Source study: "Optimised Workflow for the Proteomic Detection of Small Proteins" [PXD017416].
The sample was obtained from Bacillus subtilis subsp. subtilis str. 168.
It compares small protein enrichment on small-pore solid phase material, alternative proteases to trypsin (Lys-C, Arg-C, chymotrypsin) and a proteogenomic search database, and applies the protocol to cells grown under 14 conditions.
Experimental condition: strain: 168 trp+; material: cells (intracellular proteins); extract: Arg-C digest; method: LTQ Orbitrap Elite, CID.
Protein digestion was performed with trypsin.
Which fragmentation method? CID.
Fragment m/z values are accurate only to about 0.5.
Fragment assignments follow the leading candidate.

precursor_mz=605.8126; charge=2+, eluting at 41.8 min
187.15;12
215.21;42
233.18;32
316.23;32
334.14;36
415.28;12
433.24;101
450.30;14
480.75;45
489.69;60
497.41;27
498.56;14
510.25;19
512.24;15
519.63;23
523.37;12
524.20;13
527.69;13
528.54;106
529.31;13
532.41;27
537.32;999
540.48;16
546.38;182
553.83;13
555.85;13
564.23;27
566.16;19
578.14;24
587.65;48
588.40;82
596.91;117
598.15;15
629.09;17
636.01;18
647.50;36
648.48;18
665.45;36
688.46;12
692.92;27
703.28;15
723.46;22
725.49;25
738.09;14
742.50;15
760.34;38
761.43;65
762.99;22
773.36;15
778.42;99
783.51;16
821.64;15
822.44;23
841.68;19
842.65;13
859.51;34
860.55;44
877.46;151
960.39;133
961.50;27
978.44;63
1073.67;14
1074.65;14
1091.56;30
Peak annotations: 233.18 y2 +IT | 334.14 y3 +T | 546.38 y5 +IV | 647.50 y6 +T | 564.23 b5 | 665.45 b6 +T | 778.42 b7 +I | 877.46 b8 +V | 978.44 b9 +T | 1091.56 b10 +I | 215.21 y2-H2O | 316.23 y3-H2O | 760.34 b7-H2O | 859.51 b8-H2O | 860.55 b8-NH3 | 960.39 b9-H2O | 433.24 y4 or b4-NH3 | 596.91 prec-H2O^2 | 648.48 y6+i
Peptide: STFNNTIVTIT (0.99)
Modified residues: none
Chemical formula: C53H87N13O19
Precursor mass error: -11.1 ppm
Share of listed intensity explained: 38%
Bonds covered: 6 of 10
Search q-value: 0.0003
Protein's organism: Bacillus subtilis
Observed mass: 1209.611 Da
Peptide ends: one end was not made by the enzyme
Residues the ladder does not order: S1-N5